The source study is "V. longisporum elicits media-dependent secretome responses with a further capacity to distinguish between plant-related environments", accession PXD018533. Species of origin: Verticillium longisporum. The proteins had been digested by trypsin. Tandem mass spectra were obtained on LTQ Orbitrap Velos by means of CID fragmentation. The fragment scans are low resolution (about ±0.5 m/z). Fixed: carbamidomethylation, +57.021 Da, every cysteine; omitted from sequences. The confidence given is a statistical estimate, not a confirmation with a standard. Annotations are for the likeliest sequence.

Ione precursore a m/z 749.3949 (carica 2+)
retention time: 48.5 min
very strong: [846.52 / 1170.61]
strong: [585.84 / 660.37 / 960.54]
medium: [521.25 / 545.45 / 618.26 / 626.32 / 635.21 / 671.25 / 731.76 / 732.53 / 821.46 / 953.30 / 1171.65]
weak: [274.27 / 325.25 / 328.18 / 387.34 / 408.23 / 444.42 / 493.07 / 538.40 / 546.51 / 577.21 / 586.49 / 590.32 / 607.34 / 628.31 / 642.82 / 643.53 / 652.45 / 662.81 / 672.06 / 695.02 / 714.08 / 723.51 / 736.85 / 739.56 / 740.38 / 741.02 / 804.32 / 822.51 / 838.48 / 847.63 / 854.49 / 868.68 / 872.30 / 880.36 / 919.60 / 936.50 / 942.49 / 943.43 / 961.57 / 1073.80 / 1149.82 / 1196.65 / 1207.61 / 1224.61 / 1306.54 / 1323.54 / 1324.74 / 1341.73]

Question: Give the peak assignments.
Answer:
  274.27 y2 +VR
  387.34 y3 +L
  444.42 y4 +G
  545.45 y5 +T
  660.37 y6 +D
  846.52 y7 +W
  960.54 y8 +N
  1073.80 y9 +L
  1170.61 y10 +P
  585.84 y10 2+
  642.82 y11 2+ +N
  1341.73 y12 +G
  671.25 y12 2+
  328.18 b4
  538.40 b6 +PL
  652.45 b7 +N
  838.48 b8 +W
  953.30 b9 +D
  1224.61 b12 +TGL
  942.49 y8-H2O
  943.43 y8-NH3
  408.23 b5-NH3
  521.25 b6-NH3
  635.21 b7-NH3
  821.46 b8-NH3
  936.50 b9-NH3
  1207.61 b12-NH3
  1196.65 a12
  546.51 y5 isotope
  822.51 b8-NH3 isotope
  847.63 y7 isotope
  961.57 y8 isotope
  1171.65 y10 isotope

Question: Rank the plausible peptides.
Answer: GVGNPLNWDTGLVR
Posterior probability: 99%
Not ruled out: none in contention